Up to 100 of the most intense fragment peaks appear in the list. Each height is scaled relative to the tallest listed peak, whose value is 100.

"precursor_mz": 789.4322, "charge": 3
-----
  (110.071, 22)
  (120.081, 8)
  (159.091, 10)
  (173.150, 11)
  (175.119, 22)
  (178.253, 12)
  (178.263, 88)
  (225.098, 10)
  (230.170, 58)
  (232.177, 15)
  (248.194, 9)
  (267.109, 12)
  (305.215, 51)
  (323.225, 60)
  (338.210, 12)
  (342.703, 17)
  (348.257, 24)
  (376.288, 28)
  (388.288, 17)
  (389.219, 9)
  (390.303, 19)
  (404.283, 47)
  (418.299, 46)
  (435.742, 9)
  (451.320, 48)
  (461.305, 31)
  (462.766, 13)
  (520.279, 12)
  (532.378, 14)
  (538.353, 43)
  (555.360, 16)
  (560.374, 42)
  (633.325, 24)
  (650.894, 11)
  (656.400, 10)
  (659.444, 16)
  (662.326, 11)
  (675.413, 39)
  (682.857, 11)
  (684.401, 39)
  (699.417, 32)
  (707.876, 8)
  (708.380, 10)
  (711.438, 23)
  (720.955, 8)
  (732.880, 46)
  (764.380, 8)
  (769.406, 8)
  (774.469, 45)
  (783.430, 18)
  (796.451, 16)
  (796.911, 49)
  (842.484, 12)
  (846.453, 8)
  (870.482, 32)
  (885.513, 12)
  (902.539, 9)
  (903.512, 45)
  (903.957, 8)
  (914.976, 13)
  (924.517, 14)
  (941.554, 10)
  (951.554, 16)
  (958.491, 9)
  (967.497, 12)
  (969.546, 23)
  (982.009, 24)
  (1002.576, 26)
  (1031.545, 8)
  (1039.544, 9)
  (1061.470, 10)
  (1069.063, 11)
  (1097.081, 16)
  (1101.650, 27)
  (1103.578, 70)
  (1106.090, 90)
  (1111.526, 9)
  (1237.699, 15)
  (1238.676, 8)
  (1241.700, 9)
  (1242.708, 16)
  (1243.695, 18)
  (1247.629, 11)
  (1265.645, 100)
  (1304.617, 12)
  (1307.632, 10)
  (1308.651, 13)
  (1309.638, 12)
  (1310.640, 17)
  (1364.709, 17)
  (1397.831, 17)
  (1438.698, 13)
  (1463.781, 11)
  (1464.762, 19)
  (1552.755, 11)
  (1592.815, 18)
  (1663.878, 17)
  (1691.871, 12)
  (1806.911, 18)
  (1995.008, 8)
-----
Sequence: (tmtpro)-VGVVDEVVPEDQVHSK(tmtpro) plus a sodium ion in place of a proton (+21.982 Da), site not determined
Reliability: 0.90
Protein: Enoyl-CoA delta isomerase 1, mitochondrial (Eci1, P42125)
Position in protein: 207-222
Species: Mus musculus
Observed mass: 2365.275 Da
Fragment annotation: 110.071 Imm-H, 225.098 internal HS, 305.215 whole tag, 338.210 y3++, 376.288 a1+, 404.283 b1+, 451.320 y1+, 461.305 b2+, 520.279 y6++, 532.378 a3+, 538.353 y2+, 560.374 b3+, 633.325 y8++, 659.444 b4+, 675.413 y3+, 682.857 y9++, 774.469 b5+, 783.430 precursor-H2O+++, 796.911 y11++, 902.539 y5+, 903.512 b6+, 903.957 y13++, 914.976 b14++, 958.491 b15++, 982.009 y15++, 1002.576 b7+, 1039.544 y6+, 1101.650 b8+, 1247.629 y8-H2O+, 1265.645 y8+, 1364.709 y9+, 1463.781 y10+, 1464.762 b11+, 1592.815 b12+, 1663.878 a13+, 1691.871 b13+, 1806.911 y13+

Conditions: The sample was obtained from Mus musculus. Conditions of this sample: material: heart. Digest: trypsin. The measurements used Orbitrap Fusion Lumos as the mass spectrometer and HCD for fragmentation.